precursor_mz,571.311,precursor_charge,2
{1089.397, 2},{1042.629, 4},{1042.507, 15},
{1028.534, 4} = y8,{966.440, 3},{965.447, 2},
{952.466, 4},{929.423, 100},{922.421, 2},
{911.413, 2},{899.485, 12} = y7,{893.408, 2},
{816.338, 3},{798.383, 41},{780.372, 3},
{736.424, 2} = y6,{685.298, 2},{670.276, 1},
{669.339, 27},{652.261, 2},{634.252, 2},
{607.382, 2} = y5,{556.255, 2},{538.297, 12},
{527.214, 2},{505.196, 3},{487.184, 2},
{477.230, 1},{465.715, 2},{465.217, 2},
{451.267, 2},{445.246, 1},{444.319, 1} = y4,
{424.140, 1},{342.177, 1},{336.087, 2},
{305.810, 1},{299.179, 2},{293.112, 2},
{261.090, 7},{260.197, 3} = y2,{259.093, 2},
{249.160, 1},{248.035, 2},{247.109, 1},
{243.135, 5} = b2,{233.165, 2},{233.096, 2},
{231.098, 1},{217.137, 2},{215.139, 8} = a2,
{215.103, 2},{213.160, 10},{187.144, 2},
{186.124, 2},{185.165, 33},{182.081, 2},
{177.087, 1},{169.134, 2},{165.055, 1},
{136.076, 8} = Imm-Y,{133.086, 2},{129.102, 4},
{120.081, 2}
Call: LEYEYALKI
Posterior probability: 90%
Elemental formula: C55H84N10O16
Calculated monoisotopic mass: 1140.6067 Da
Intensity explained: 12%
From protein: Zinc finger C3H1 domain-containing protein (ZFC3H1, O60293)
Residues: 972-980
Order taken from the database: A6-L7, K8-I9
Probable second peptide in the scan: VLMEMSYRL (2+), giving b2 213.160, y3 451.267, y4 538.297, y5 669.339, y6 798.383, y7 929.423, y8 1042.507

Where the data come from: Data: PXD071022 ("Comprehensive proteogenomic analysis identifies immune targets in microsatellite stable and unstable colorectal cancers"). The sample derives from Homo sapiens. The sample: material: primary tumor tissue (large intestine); clinical group: mucinous adenocarcinoma; extract: HLA class I peptides (W6/32 immunoprecipitation). The analysis was done without digesting the sample with a protease. What were the spectra measured on? Orbitrap Ascend.